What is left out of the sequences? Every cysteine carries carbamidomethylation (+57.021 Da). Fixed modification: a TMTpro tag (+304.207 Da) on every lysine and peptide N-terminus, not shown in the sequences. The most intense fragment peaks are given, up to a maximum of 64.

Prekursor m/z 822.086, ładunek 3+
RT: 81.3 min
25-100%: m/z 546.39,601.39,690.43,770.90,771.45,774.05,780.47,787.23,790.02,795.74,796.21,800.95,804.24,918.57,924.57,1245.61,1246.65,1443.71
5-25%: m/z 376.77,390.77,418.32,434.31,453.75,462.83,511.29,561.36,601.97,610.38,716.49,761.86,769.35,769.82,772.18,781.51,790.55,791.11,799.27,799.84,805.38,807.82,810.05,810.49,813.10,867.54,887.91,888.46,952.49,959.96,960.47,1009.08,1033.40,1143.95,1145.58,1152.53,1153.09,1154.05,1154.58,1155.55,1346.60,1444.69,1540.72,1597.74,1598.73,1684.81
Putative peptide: LQPHSGPPTPDDLDELLCR (prob. 99%)
Modified residues: only the fixed ones
Elemental formula: C100[13C]7H171N27[15N]2O35S
Calculated monoisotopic mass: 2463.2389 Da
Explained intensity: 62%
Bond coverage: 15 of 18
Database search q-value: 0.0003
From protein: cAMP-binding proteins-catabolite gene activator and regulatory subunit of cAMP-dependent protein kinase (KY5_0683, A0A291Q1T7)
Species: Streptomyces formicae
Measured neutral mass: 2463.236 Da
Fragment assignments:
390.77 → b4^2
418.32 → b1
434.31 → b5^2
462.83 → b6^2
511.29 → b7^2
546.39 → b2
561.36 → y4
601.39 → b9-H2O^2
610.38 → b9^2
690.43 → y5
716.49 → b11^2
761.86 → y13-H2O^2
770.90 → y13^2
774.05 → b12^2
780.47 → b4
781.51 → b4 13C
790.55 → y14-H2O^2
799.27 → y14^2
805.38 → y6
867.54 → b5
887.91 → b14^2
918.57 → y7
924.57 → b6
952.49 → b15^2
959.96 → y17^2
1009.08 → b16^2
1033.40 → y8
1145.58 → b18^2
1245.61 → y10
1246.65 → y10 13C
1346.60 → y11
1443.71 → y12
1444.69 → y12 13C
1540.72 → y13
1597.74 → y14
1598.73 → y14 13C
1684.81 → y15

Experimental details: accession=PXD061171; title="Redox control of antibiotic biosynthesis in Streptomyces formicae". Origin (species): Streptomyces formicae. Sample details: material: whole-cell biomass; medium: SFM agar; time: 5 days growth. Proteins were subjected to digestion with trypsin. Spectra were acquired by CID fragmentation; the instrument was Orbitrap Eclipse. Fragment m/z values are accurate only to about 0.5.